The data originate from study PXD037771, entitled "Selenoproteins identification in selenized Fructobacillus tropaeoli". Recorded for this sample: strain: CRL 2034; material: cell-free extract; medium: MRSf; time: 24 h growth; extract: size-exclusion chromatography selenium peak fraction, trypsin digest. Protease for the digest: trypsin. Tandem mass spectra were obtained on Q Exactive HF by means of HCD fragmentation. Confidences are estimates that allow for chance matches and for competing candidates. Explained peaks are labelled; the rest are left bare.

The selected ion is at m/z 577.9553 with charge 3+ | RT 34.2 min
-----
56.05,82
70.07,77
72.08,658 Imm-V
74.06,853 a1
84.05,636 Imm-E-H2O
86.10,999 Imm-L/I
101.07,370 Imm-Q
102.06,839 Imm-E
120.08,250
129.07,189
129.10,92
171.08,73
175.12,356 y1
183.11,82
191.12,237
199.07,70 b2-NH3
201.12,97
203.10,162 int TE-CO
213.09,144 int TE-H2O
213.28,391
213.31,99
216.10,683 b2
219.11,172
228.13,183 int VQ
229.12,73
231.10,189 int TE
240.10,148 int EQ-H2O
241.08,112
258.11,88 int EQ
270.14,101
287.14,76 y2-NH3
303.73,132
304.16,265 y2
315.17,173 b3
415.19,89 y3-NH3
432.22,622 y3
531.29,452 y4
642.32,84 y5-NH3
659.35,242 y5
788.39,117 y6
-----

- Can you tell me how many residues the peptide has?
  15 amino acid residues.

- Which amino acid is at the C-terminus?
  Arginine (R)

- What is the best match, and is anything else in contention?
  TNVQTGLTEEQVQER
ID confidence: 0.99

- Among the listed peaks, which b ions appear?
  b2 and b3.

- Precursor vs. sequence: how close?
  Error +0.3 ppm vs. calculated m/z 577.9551.